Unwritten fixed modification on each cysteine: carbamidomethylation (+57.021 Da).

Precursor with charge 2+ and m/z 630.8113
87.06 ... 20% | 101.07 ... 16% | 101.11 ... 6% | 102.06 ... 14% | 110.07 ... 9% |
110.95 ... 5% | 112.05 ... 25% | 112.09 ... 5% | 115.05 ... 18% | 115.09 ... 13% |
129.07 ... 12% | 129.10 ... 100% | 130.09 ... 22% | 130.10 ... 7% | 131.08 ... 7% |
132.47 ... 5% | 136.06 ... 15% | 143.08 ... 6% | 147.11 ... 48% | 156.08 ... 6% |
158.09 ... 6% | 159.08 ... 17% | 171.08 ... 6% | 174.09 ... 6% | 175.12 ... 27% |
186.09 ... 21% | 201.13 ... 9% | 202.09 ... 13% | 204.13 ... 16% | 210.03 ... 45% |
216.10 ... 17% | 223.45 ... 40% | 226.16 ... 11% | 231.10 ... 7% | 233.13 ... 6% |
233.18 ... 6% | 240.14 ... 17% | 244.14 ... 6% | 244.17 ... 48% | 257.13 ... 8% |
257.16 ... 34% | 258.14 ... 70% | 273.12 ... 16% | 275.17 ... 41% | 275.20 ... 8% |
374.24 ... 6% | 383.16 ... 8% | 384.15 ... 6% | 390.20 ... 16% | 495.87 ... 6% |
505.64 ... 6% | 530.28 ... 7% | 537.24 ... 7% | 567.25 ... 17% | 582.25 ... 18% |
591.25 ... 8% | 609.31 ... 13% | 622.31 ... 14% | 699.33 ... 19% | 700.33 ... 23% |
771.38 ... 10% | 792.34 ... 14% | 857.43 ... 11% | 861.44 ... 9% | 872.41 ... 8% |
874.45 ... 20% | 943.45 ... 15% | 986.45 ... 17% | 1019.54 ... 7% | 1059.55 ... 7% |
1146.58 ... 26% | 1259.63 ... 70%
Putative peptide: [Carbamyl]-ASGQQEKVDQK, 80%
Assigned peaks: 147.11 y1; 275.17 y2; 390.20 y3; 874.45 y7; 1059.55 y9; 530.28 y9^2; 1146.58 y10; 115.05 b1; 202.09 b2; 986.45 b9; 129.10 y1-18; 130.09 y1-17; 257.16 y2-18; 258.14 y2-17; 857.43 y7-17; 87.06 a1; 174.09 a2; 622.31 parent-17^2; 273.12 internal-SGQ; 101.07 imm. Q; 101.11 imm. K; 102.06 imm. E

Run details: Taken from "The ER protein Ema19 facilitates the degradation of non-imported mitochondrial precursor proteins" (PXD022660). Species listed for the study: Chlamydomonas reinhardtii and Saccharomyces cerevisiae. Experimental condition: material: cell lysate; medium: full medium with 2% glucose; extract: GFP-Trap co-immunoprecipitation, on-bead tryptic digest. Proteolysis: trypsin. For these measurements the instrument was Q Exactive HF. Peaks come from MaxQuant's processed lists, in which most multiply charged fragments are given as 1+.